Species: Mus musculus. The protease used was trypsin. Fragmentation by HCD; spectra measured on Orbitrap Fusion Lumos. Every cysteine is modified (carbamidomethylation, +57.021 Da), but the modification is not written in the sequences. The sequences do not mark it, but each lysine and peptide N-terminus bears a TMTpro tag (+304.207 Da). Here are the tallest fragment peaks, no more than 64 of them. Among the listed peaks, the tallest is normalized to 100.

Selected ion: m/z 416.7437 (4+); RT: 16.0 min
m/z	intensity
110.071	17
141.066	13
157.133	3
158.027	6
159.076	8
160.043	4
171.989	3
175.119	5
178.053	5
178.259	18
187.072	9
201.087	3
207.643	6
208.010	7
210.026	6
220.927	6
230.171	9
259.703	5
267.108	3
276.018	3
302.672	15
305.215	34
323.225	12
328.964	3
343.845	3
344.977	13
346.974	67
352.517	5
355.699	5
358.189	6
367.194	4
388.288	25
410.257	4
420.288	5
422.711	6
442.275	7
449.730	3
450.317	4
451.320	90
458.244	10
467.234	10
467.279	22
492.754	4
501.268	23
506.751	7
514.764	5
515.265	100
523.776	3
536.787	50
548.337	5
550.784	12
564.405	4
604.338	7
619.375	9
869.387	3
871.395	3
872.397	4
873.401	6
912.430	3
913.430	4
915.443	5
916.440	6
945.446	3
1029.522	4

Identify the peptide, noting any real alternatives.
HREMGNAIK (95%)

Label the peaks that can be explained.
mz,ion
515.265,b6^2+
451.320,y1
305.215,tag ion
110.071,imm. H
550.784,b7^2+
458.244,b5^2+
442.275,b1
506.751,b6-NH3^2+
355.699,b3-NH3^2+
564.405,y2
1029.522,b6
449.730,b5-NH3^2+
343.845,b6^3+

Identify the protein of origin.
Caveolae-associated protein 4 (Cavin4, A2AMM0), residues 58 to 66.

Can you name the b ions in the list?
b1, b5, b6 and b7.

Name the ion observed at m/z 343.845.
m/z 343.845 is due to b6^3+, that is, the first 6 residues (HREMGN), charge 3+.

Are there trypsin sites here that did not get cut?
Yes: after R2 (1 in all).